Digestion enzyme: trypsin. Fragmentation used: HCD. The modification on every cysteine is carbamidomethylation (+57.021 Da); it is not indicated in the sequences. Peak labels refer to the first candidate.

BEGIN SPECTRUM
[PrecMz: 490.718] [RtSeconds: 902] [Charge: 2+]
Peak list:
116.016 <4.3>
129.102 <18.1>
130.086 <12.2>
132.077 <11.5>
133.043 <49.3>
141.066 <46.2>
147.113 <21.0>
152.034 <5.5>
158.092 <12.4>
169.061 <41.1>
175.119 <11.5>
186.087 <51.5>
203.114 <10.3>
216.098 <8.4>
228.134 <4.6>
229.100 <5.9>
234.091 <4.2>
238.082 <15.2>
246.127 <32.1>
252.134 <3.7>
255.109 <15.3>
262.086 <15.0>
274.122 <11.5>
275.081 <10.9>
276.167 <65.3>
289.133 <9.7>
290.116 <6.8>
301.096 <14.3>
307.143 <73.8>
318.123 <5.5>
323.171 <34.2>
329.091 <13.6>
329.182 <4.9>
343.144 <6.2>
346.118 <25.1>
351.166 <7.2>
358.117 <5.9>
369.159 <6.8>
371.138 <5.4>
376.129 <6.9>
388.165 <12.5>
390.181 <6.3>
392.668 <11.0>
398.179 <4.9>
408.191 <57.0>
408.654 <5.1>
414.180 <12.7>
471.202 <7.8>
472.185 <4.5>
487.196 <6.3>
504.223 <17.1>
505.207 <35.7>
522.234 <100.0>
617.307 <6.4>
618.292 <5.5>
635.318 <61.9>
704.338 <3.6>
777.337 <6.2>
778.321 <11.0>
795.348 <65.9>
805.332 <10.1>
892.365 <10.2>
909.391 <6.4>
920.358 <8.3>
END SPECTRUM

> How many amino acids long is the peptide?
It contains 8 residues.

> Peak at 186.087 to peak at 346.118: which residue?
The two peaks differ by 160.031; this matches cysteine (C) with carbamidomethylation, residue mass 160.031.

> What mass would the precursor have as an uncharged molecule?
979.421 Da. Working: subtract the proton mass 1.00728 from the m/z, then multiply by 2.

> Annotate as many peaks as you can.
147.113 -> y1 +K, 307.143 -> y2 +C, 408.191 -> y3 +T, 522.234 -> y4 +N, 635.318 -> y5 +L, 795.348 -> y6 +C, 398.179 -> y6++, 909.391 -> y7 +N, 186.087 -> b2 +AN, 346.118 -> b3 +C, 129.102 -> y1-H2O, 130.086 -> y1-NH3, 289.133 -> y2-H2O, 290.116 -> y2-NH3, 390.181 -> y3-H2O, 504.223 -> y4-H2O, 505.207 -> y4-NH3, 617.307 -> y5-H2O, 618.292 -> y5-NH3, 777.337 -> y6-H2O, 778.321 -> y6-NH3, 892.365 -> y7-NH3, 169.061 -> b2-NH3, 329.091 -> b3-NH3, 158.092 -> a2, 318.123 -> a3, 216.098 -> internal NT, 228.134 -> internal LN, 234.091 -> internal TC-CO, 246.127 -> internal CL-CO, 262.086 -> internal TC, 274.122 -> internal CL, 275.081 -> internal NC, 329.182 -> internal LNT, 358.117 -> internal NTC-H2O, 376.129 -> internal NTC, 388.165 -> internal NCL, 133.043 -> Imm-C(cam)

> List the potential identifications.
1. ANCLNTCK [0.99]

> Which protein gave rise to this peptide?
Eppin (EPPIN, O95925), residues 121 to 128.

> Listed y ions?
y1, y2, y3, y4, y5, y6 and y7.